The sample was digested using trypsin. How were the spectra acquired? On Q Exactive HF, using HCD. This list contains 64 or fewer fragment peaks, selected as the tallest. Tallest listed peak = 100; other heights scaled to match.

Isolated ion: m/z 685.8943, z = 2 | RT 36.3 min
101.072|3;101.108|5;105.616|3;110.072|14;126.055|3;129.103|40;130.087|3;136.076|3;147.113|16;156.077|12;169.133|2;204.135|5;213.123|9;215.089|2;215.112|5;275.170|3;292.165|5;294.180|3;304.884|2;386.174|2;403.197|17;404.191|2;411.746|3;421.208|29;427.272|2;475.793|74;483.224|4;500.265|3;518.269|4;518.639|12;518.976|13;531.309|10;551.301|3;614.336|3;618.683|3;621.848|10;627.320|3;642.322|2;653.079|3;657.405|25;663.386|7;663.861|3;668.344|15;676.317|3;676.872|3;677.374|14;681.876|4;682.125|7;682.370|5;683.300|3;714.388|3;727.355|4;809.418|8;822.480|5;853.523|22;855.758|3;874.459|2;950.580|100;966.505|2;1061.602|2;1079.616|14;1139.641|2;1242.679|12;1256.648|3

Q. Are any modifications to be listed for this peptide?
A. The answer is no.

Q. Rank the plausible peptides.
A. KYEPPVPTRVGK
Match confidence: 99%

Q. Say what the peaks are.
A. y1 = 147.113; y2 = 204.135; y6 = 657.405; y8 = 853.523; y8^2 = 427.272; y9 = 950.580; y9^2 = 475.793; y10 = 1079.616; y11 = 1242.679; y11^2 = 621.848; b2 = 292.165; b3 = 421.208; b4 = 518.269; b6 = 714.388; y1-H2O = 129.103; y1-NH3 = 130.087; y10-H2O = 1061.602; y10-H2O^2 = 531.309; b3-H2O = 403.197; a1 = 101.108; precursor-NH3^2 = 677.374; int. PPV = 294.180; imm(Y) = 136.076

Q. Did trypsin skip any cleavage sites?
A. The enzyme failed to cut after K1 and R9, giving a count of 2.

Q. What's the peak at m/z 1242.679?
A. The ion observed at m/z 1242.679 is y11. It represents the last 11 residues (YEPPVPTRVGK), charge 1+.

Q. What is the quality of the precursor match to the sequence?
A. The calculated m/z is 685.8932, so the error is +1.6 ppm.

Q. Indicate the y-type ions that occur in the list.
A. y1, y2, y6, y8, y9, y10 and y11.